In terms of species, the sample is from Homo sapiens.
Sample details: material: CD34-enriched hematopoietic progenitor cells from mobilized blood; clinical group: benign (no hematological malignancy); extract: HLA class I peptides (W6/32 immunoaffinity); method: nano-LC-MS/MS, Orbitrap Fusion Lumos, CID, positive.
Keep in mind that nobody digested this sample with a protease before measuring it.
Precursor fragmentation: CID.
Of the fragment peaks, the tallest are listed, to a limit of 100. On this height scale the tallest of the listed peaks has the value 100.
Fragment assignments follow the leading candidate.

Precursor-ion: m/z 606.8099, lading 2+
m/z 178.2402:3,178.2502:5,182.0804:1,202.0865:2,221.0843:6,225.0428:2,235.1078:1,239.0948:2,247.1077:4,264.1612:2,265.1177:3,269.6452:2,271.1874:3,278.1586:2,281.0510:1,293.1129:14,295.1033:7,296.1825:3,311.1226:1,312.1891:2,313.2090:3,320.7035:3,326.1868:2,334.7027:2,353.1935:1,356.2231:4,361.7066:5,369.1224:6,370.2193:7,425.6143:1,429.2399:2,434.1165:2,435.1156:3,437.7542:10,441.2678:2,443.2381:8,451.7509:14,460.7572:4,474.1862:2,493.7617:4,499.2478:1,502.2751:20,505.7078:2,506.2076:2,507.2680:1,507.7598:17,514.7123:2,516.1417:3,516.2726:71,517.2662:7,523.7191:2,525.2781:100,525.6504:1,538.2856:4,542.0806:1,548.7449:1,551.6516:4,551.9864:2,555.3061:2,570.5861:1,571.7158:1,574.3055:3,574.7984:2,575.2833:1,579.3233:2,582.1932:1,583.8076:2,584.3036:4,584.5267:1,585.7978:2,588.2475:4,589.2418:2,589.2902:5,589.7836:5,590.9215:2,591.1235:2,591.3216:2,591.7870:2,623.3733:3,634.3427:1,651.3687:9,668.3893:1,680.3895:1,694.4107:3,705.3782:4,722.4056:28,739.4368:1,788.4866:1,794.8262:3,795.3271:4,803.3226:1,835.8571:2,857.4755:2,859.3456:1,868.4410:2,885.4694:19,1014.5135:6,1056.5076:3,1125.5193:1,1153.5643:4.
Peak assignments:
* 182.0804 = y1 +Y
* 311.1226 = y2 +E
* 474.1862 = y3 +Y
* 1056.5076 = y8
* 313.2090 = b2 +RR
* 441.2678 = b3 +Q
* 555.3061 = b4 +N
* 278.1586 = b4(2+)
* 668.3893 = b5 +I
* 334.7027 = b5(2+)
* 739.4368 = b6 +A
* 370.2193 = b6(2+)
* 451.7509 = b7(2+) +Y
* 516.2726 = b8(2+) +E
* 293.1129 = y2-H2O
* 296.1825 = b2-NH3
* 538.2856 = b4-NH3
* 269.6452 = b4-NH3(2+)
* 651.3687 = b5-NH3
* 326.1868 = b5-NH3(2+)
* 722.4056 = b6-NH3
* 361.7066 = b6-NH3(2+)
* 885.4694 = b7-NH3
* 443.2381 = b7-NH3(2+)
* 1014.5135 = b8-NH3
* 507.2680 = b8-H2O(2+)
* 507.7598 = b8-NH3(2+)
* 235.1078 = internal AY
Proposed peptide: RRQNIAYEY - 0.99
Chemical formula: C53H81N17O16
Precursor error: +0.4 ppm
Explained intensity: 43%
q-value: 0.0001
Source protein: Ras GTPase-activating-like protein IQGAP2 (IQGAP2, Q13576)
Location: 32-40
Observed mass: 1211.605 Da